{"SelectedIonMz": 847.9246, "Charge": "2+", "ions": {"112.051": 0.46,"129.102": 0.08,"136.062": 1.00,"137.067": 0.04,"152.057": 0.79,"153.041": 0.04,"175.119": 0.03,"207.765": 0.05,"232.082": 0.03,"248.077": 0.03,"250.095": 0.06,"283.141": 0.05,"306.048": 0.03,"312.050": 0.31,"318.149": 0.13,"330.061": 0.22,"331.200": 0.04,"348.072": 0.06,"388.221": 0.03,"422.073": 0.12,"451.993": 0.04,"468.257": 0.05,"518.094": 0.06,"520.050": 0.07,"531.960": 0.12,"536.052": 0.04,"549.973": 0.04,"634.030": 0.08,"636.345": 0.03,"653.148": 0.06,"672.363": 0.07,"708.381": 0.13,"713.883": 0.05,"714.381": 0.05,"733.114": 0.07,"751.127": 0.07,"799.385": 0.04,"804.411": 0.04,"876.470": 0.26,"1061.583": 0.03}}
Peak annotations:
| m/z | ion |
|---|---|
| 175.119 | y1 +R |
| 708.381 | y6 |
| 876.470 | y8 +PA |
| 1061.583 | y10 +GK |
| 672.363 | y13 2+ +PGQ |
| 713.883 | y14-H3PO4 2+ |
| 714.381 | y14-H3PO4 2+ M+1 |
Proposed sequence: VAT(ph)PGQGKPAPPPQNR
Est. probability: 0.90
PTMs: phosphorylation on T3
Elemental formula: C70H116N23O24P
Calculated monoisotopic mass: 1693.8301 Da
Precursor mass error: +2.7 ppm
Share of listed intensity explained: 12%
Backbone bonds with an ion: 5 of 15
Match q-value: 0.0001
Protein: HECT-type E3 ubiquitin transferase (NCU09866, V5IM79)
Precursor neutral mass: 1693.835 Da
Residues whose order the peaks leave open: V1-T3, P4-Q6, G7-K8, P9-A10, P11-N15

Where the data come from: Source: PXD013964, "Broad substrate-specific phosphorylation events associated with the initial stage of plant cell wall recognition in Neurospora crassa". The sample under study is from Neurospora crassa. Sample conditions: strain: FGSC 2489; genotype: wild type; medium: Vogel's salts, pre-grown on 2% sucrose; treatment: D-galacturonic acid + L-rhamnose; dose: 1 mM each; time: 2 minute; extract: IMAC phosphopeptide enrichment. The protease here was trypsin. The experiment used Q Exactive as its mass spectrometer.